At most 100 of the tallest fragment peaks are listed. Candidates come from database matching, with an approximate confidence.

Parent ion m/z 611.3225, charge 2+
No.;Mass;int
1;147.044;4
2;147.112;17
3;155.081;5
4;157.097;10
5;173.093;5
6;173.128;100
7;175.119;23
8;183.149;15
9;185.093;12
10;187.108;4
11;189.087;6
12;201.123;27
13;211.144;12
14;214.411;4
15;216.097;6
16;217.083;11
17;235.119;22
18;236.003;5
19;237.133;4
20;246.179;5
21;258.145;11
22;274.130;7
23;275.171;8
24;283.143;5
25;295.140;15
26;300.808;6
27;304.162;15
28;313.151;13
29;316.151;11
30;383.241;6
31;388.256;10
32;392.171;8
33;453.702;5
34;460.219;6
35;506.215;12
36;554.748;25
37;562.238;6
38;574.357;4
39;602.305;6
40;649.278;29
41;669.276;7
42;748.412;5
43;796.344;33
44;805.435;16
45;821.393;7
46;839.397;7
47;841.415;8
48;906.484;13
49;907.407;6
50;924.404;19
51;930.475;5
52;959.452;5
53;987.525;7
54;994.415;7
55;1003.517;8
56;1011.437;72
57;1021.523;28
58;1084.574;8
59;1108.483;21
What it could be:
* SLDTGSSSVLQK - 99%
Elemental formula: C50H88N14O21; Precursor mass error: +4.6 ppm; Backbone bonds with an ion: 8 of 11; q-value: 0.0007
Peak identities:
147.112 → y1
173.128 → a2
201.123 → b2
258.145 → y2-NH3
275.171 → y2
316.151 → b3
388.256 → y3
574.357 → y5
602.305 → p-H2O^2+
748.412 → y7
805.435 → y8
906.484 → y9
1003.517 → y10-H2O
1021.523 → y10
Probably mixed in: IPSQFSEEER (2+), giving y1 175.119, b2 211.144, y2 304.162, y5 649.278, y6 796.344, y7 924.404, y8 1011.437, y9 1108.483

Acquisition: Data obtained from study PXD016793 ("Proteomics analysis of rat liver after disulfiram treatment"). Sample source (organism): Rattus norvegicus. Experimental condition: strain: Sprague-Dawley; material: liver; treatment: disulfiram; dose: 100 mg/kg body weight; medium: standard diet; time: 12 weeks. Protease used: trypsin. MS/MS on Q Exactive, fragmentation by HCD.